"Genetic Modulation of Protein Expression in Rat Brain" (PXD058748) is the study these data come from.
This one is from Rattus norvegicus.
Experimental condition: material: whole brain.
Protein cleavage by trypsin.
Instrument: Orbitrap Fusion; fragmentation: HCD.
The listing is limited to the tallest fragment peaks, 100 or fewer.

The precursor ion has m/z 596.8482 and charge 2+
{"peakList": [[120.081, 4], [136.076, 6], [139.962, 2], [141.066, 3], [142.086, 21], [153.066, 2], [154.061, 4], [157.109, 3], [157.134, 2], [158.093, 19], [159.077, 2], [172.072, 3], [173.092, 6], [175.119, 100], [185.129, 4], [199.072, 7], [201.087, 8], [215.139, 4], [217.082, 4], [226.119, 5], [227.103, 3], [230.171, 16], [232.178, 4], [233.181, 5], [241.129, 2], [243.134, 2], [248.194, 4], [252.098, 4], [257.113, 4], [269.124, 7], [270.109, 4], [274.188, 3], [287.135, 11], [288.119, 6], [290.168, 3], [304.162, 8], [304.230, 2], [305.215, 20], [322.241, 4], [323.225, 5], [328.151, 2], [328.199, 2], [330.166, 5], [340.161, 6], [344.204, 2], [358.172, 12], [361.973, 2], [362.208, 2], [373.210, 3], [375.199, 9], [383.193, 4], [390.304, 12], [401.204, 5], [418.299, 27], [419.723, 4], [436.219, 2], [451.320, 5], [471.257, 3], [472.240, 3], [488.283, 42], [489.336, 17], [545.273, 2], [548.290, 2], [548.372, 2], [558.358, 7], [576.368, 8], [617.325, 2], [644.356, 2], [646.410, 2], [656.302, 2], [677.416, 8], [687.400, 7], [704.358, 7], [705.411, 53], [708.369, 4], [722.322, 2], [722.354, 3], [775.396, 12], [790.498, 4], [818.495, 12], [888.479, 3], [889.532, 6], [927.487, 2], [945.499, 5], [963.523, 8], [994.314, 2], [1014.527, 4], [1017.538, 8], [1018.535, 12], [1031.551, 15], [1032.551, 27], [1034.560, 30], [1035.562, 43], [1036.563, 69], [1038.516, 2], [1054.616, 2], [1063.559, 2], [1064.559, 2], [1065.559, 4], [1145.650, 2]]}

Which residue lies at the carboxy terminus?
Arginine [R].

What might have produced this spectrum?
[+304.2071]-LASEIAER
Reliability: 99%
Could also be: none found

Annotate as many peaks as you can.
| m/z | ion |
|---|---|
| 175.12 | y1 |
| 304.16 | y2 |
| 375.20 | y3 |
| 488.28 | y4 |
| 617.33 | y5 |
| 704.36 | y6 |
| 775.40 | y7 |
| 418.30 | b1 |
| 489.34 | b2 |
| 576.37 | b3 |
| 705.41 | b4 |
| 818.50 | b5 |
| 889.53 | b6 |
| 157.11 | y1-H2O |
| 158.09 | y1-NH3 |
| 287.14 | y2-NH3 |
| 358.17 | y3-NH3 |
| 471.26 | y4-NH3 |
| 558.36 | b3-H2O |
| 687.40 | b4-H2O |
| 390.30 | a1 |
| 548.37 | a3 |
| 677.42 | a4 |
| 790.50 | a5 |
| 141.07 | internal AS-H2O |
| 157.13 | internal IA-CO |
| 159.08 | internal AS |
| 173.09 | internal AE-CO |
| 185.13 | internal IA |
| 199.07 | internal SE-H2O |
| 201.09 | internal AE |
| 215.14 | internal EI-CO |
| 217.08 | internal SE |
| 243.13 | internal EI |
| 270.11 | internal ASE-H2O |
| 288.12 | internal ASE |
| 330.17 | internal SEI |
| 401.20 | internal ASEI |
| 305.22 | tag ion |

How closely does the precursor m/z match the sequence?
Calculation gives m/z 596.8465, hence an error of +2.9 ppm.

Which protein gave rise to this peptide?
Laminin subunit beta-2 (Lamb2, P15800), residues 1558 to 1565.

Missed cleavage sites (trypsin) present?
Missed cleavages: none.

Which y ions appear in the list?
y1, y2, y3, y4, y5, y6 and y7.